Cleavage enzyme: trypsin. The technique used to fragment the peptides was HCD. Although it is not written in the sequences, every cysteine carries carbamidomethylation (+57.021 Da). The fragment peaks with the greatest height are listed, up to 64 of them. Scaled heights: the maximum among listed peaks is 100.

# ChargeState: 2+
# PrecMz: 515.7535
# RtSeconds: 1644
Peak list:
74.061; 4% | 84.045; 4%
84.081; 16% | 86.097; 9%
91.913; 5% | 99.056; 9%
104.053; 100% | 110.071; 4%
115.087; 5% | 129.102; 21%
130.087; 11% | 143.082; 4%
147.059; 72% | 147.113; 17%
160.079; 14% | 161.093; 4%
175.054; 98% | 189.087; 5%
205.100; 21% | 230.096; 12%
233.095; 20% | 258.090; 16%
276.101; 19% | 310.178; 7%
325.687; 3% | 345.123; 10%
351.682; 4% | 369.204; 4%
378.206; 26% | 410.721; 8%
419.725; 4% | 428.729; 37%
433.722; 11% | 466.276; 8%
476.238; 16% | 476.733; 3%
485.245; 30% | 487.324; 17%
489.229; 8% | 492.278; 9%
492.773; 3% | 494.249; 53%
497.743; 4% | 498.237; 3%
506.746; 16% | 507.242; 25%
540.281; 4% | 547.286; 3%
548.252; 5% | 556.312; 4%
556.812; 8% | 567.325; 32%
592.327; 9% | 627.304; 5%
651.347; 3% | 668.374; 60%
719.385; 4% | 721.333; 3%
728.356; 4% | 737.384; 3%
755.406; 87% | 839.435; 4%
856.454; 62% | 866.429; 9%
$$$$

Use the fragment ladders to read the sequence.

The 2+ precursor ion, m/z 515.7535, has neutral mass 1029.492 Da.

From the C-terminus, the y series, with water plus one proton (19.018) as its origin:
y1 147.113: +128.095 = K
y2 310.178: +163.065 = Y
y3 466.276: +156.098 = R
y4 567.325: +101.049 = T
y5 668.374: +101.049 = T
y6 755.406: +87.032 = S
y7 856.454: +101.048 = T
Mass difference, last y ion to MH+: 174.05 = tentatively S + S

b ladder as read from the N-terminus, with a proton (1.007) as the base:
b(n) 175.054: +174.047 = tentatively S + S
b(n) 276.101: +101.047 = T
b(n) 721.333: +445.232 = a stretch of undetermined residues
Subtracting water and the last b ion from MH+: 291.16 = a gap that may be K + Y (this step gives no order)

Partial sequence: (174.047 Da)TSTTRYK.

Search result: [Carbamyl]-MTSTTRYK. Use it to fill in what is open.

Gap 174.047 -> [Carbamyl]-M (174.046)
Whole peptide: calculated 1029.491 Da, measured 1029.492.

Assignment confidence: secure, 99%
Ions assigned:
147.113 y1
310.178 y2
466.276 y3
567.325 y4
668.374 y5
755.406 y6
378.206 y6++
856.454 y7
428.729 y7++
175.054 b1
276.101 b2
721.333 b6
129.102 y1-H2O
130.087 y1-NH3
651.347 y5-NH3
325.687 y5-H2O++
369.204 y6-H2O++
419.725 y7-H2O++
258.090 b2-H2O
345.123 b3-H2O
147.059 a1
506.746 precursor-H2O++
507.242 precursor-NH3++
161.093 int. TS-CO
189.087 int. TS
74.061 imm. T
84.081 imm. K-NH3
104.053 imm. M